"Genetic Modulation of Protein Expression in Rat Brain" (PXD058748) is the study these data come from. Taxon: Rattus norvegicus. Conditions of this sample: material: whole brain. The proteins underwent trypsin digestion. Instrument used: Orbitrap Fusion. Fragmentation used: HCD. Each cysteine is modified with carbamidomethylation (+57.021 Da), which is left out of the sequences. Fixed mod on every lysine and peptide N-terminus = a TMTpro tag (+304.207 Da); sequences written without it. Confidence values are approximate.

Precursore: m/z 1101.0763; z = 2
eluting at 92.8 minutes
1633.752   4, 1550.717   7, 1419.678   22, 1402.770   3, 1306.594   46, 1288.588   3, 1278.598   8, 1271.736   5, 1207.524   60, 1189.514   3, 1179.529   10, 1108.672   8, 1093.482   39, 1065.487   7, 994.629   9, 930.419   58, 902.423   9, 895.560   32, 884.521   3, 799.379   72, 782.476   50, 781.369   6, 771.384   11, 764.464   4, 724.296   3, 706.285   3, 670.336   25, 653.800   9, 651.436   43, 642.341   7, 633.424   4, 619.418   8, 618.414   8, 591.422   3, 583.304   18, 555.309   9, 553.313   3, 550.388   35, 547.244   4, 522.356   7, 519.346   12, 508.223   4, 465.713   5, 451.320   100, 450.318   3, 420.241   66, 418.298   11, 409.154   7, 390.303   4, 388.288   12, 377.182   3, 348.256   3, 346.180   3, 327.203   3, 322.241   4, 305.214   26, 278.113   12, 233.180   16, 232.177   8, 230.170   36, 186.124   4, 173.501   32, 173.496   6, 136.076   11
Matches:
- DYSEMYNVIMTVK (confidence 0.99)
Modified residues: only the fixed ones
Molecular formula: C86[13C]14H159N17[15N]4O29S2
Precursor error: -1.1 ppm
Intensity explained: 81%
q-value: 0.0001
Matched peaks: 136.076 -> immonium Y, 278.113 -> int. YN, 305.214 -> tag ion, 327.203 -> int. NVI, 346.180 -> int. IMT, 377.182 -> int. YNV, 409.154 -> int. MYN, 420.241 -> b_1, 451.320 -> y_1, 508.223 -> int. MYNV, 550.388 -> y_2, 555.309 -> a_2, 583.304 -> b_2, 633.424 -> y_3-H2O, 642.341 -> a_3, 651.436 -> y_3, 670.336 -> b_3, 764.464 -> y_4-H2O, 771.384 -> a_4, 781.369 -> b_4-H2O, 782.476 -> y_4, 799.379 -> b_4, 895.560 -> y_5, 902.423 -> a_5, 930.419 -> b_5, 994.629 -> y_6, 1065.487 -> a_6, 1093.482 -> b_6, 1108.672 -> y_7, 1179.529 -> a_7, 1189.514 -> b_7-H2O, 1207.524 -> b_7, 1271.736 -> y_8, 1278.598 -> a_8, 1288.588 -> b_8-H2O, 1306.594 -> b_8, 1402.770 -> y_9, 1419.678 -> b_9, 1550.717 -> b_10, 1633.752 -> b_11-H2O